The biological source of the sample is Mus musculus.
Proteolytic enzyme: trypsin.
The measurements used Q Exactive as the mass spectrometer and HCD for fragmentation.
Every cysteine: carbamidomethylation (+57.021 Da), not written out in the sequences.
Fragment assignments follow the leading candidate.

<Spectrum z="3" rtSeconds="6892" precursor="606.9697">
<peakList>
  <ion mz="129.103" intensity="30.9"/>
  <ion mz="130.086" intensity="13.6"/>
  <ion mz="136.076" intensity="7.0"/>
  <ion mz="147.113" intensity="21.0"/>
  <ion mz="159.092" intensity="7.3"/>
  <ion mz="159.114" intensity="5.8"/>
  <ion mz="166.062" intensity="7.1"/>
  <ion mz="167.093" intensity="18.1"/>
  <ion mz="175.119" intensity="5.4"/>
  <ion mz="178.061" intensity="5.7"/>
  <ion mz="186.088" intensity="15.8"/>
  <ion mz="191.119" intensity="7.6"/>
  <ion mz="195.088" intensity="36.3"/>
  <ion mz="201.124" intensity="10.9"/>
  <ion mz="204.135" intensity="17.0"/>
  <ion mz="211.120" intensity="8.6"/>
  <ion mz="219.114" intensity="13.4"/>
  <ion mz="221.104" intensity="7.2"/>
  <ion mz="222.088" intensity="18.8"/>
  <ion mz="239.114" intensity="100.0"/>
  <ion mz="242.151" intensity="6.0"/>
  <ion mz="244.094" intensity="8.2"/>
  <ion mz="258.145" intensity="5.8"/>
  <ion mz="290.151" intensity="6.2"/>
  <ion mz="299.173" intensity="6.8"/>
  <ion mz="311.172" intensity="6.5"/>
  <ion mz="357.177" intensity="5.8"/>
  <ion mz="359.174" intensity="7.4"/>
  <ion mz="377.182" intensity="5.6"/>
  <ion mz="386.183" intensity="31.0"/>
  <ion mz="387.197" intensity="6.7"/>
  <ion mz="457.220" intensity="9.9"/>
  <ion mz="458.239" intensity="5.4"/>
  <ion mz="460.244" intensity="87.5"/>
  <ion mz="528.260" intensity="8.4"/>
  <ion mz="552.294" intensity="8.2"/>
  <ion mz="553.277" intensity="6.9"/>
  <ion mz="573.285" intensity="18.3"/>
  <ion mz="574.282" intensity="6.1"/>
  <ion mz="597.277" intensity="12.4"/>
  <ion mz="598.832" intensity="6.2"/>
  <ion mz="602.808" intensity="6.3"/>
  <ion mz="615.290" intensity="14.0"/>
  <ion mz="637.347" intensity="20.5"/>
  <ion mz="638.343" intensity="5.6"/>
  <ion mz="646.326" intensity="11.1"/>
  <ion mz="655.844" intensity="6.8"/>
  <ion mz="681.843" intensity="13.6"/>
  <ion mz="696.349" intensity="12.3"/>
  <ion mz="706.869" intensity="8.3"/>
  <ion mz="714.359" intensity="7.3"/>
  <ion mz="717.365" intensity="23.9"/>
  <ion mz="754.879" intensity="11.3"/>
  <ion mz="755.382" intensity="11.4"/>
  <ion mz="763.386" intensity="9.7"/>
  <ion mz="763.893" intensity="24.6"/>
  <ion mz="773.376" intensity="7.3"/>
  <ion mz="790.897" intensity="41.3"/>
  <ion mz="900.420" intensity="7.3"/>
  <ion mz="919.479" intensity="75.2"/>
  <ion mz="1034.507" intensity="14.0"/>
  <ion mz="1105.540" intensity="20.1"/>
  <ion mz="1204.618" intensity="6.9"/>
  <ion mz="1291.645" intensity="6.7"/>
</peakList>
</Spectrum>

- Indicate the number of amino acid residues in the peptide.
  It has 16 residues.

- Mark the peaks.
  147.113 y1 +K, 204.135 y2 +G, 919.479 y7, 460.244 y7(2+), 1034.507 y8 +D, 1105.540 y9 +A, 553.277 y9(2+), 1204.618 y10 +V, 602.808 y10(2+), 1291.645 y11 +S, 646.326 y11(2+), 681.843 y12(2+) +A, 717.365 y13(2+) +A, 790.897 y14(2+) +F, 573.285 y15(3+) +H, 239.114 b2 +TH, 386.183 b3 +F, 457.220 b4 +A, 528.260 b5 +A, 615.290 b6 +S, 714.359 b7 +V, 900.420 b9 +AD, 129.103 y1-H2O, 130.086 y1-NH3, 221.104 b2-H2O, 597.277 b6-H2O, 696.349 b7-H2O, 211.120 a2, 191.119 int FA-CO, 219.114 int FA, 258.145 int ASV, 290.151 int FAA, 377.182 int FAAS, 773.376 int PERFWG, 159.092 Imm-W

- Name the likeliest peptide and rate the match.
  THFAASVADPERFWGK
Posterior probability: 0.99
Other contenders: none